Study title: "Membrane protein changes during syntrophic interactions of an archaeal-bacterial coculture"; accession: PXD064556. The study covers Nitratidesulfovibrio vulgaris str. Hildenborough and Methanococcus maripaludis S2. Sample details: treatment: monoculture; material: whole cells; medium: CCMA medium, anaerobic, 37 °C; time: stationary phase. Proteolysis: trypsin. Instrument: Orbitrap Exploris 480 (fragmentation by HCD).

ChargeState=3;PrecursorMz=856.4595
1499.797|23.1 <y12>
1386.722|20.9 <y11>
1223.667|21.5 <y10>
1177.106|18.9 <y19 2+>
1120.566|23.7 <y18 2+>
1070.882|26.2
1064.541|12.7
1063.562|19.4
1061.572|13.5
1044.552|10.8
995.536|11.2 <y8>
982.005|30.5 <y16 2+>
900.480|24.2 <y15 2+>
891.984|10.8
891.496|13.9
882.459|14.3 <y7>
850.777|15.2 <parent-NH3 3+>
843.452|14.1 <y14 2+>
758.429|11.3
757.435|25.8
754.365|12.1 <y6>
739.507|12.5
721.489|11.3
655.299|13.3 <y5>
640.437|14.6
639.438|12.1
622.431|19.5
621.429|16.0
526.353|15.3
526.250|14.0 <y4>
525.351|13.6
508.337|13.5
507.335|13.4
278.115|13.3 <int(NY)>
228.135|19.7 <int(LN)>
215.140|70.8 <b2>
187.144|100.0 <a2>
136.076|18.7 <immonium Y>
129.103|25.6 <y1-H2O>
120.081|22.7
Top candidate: TLLNYYNSVLYDILKVEYSEK
Confidence: probable
Mods: none
Formula: C120H183N25O37
Calculated monoisotopic mass: 2566.3207 Da
Intensity explained: 62%
Cleavages seen: 13 of 20
From protein: tRNA(Ile2) 2-agmatinylcytidine synthetase TiaS (tiaS, Q6LZK9)
Protein positions: 111-131
Residues the ladder does not order: T1-L2, N4-Y5, S8-V9, D12-I13, Y18-K21